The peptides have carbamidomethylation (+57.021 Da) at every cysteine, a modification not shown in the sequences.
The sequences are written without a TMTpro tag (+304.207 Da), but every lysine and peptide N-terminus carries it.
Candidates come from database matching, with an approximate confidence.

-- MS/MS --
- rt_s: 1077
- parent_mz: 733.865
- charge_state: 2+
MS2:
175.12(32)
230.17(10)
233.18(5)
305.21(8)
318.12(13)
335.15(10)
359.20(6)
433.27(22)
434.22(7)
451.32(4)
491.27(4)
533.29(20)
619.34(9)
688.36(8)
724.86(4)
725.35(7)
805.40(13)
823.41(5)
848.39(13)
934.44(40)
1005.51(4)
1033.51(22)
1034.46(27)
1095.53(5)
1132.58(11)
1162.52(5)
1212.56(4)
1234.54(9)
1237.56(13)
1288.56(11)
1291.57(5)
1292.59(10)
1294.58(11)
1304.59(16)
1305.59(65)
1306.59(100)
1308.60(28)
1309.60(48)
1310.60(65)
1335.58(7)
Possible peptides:
- QGEDAEVVCR (secure)
Mods: only the fixed ones
Explained intensity: 36%
Bonds covered: 7 of 9
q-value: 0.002
Neutral mass: 1465.715 Da
Stretches of unproven order: G2-E3, D4-A5
Assigned peaks:
ion	m/z
y(1) +R	175.12
y(2) +C	335.15
y(3) +V	434.22
y(4) +V	533.29
y(7) +DAE	848.39
y(9) +GE	1034.46
b(1) +Q	433.27
b(3) +GE	619.34
b(5) +DA	805.40
b(6) +E	934.44
b(7) +V	1033.51
b(8) +V	1132.58
y(2)-NH3	318.12
precursor-H2O 2+	724.86
precursor-NH3 2+	725.35
intact tag	305.21

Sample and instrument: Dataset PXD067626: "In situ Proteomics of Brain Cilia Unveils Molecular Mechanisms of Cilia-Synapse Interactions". Sample from Mus musculus. Sample details: extract: streptavidin-enriched biotinylated proteins; fraction: fraction 1. Digestion was done with trypsin. Fragmented by HCD.